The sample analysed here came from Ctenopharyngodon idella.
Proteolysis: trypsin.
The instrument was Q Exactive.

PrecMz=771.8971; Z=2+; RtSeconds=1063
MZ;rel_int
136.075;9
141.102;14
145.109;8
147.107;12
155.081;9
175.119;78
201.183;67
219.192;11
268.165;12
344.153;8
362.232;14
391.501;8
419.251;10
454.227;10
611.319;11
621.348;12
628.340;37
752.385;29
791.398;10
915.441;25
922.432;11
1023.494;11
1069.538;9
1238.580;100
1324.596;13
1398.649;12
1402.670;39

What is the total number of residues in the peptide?
Number of residues: 12.

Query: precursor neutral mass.
1541.780 Da, where the mass equals 2 times (m/z − 1.00728).

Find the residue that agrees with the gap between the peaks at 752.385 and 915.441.
Measured gap 163.056 versus residue mass 163.063: a match to tyrosine (Y).

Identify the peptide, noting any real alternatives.
[iTRAQ8plex]-GGTTMYPGIADR
Match probability: 0.99
Other possibilities: nothing close

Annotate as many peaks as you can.
175.119 (y1), 628.340 (y6), 752.385 (b5), 915.441 (b6), 362.232 (b1), 621.348 (b4), 268.165 (int PGI), 611.319 (y6-NH3), 1023.494 (y9), 922.432 (y8), 791.398 (y7), 454.227 (int PGIAD), 419.251 (b2), 136.075 (Imm-Y), 155.081 (int PG), 1069.538 (b8), 344.153 (y3-NH3)

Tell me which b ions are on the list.
b1, b2, b4, b5, b6 and b8.